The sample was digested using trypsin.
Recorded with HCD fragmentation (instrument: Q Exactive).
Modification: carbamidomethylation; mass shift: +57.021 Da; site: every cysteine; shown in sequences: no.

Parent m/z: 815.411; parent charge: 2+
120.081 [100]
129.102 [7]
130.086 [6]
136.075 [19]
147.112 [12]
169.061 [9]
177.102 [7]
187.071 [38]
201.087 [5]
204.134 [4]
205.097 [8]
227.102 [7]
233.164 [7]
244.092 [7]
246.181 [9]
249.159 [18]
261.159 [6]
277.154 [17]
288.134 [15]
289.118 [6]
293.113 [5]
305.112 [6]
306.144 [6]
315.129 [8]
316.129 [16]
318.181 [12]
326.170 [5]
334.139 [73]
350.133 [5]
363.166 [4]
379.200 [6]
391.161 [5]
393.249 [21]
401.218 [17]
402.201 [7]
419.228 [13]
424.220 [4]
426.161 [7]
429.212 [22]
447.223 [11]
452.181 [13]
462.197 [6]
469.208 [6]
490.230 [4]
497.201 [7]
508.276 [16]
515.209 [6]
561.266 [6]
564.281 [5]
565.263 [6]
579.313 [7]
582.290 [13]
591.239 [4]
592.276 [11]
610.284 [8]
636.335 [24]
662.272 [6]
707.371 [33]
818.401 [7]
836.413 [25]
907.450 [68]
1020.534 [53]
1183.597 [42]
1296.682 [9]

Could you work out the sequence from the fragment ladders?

Precursor: m/z 815.411; charge: 2+; neutral mass: 1628.807 Da.

y ladder as read from the C-terminus, with water plus a proton (19.018) as the base:
y1 147.112: +128.094 = K
y2 246.181: +99.069 = V
y3 393.249: +147.068 = F
y4 508.276: +115.027 = D
y5 579.313: +71.037 = A
y6 636.335: +57.022 = G
y7 707.371: +71.036 = A
y8 836.413: +129.042 = E
y9 907.450: +71.037 = A
y10 1020.534: +113.084 = L/I
y11 1183.597: +163.063 = Y
y12 1296.682: +113.085 = L/I
Delta (MH+ - last y): 333.13 = maybe F + W, or M(+15.99) + W; order not shown

b ladder from the N-terminus, baseline proton = 1.007:
b? 187.071: +186.064 = maybe W, or A + D, or E + G; order not shown
b? 334.139: +147.068 = F
b? 447.223: +113.084 = L/I
b? 610.284: +163.061 = Y

The steps fix <gap 186.064>FLYLAEAGADFVK, where a mass stands for residues that they leave open. Leu and Ile weigh the same, so both are written L.

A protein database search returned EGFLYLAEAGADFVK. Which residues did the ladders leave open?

EG weighs 186.064, for the gap of 186.064.
Calculated mass 1628.809 Da; observed 1628.807 Da.

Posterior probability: 99%
Peaks accounted for: y(1) = 147.112, y(2) = 246.181, y(3) = 393.249, y(4) = 508.276, y(5) = 579.313, y(6) = 636.335, y(7) = 707.371, y(8) = 836.413, y(9) = 907.450, y(10) = 1020.534, y(11) = 1183.597, y(12) = 1296.682, b(2) = 187.071, b(3) = 334.139, b(4) = 447.223, b(5) = 610.284, y(1)-H2O = 129.102, y(1)-NH3 = 130.086, y(8)-H2O = 818.401, b(2)-H2O = 169.061, b(3)-H2O = 316.129, b(4)-H2O = 429.212, b(5)-H2O = 592.276, a(3) = 306.144, a(4) = 419.228, a(5) = 582.290, int GF-CO = 177.102, int AE = 201.087, int GF = 205.097, int FL-CO = 233.164, int GAD = 244.092, int LY-CO = 249.159, int FL = 261.159, int LY = 277.154, int AGAD = 315.129, int GFL = 318.181, int GADF = 391.161, int FLY = 424.220, Imm-F = 120.081, Imm-Y = 136.075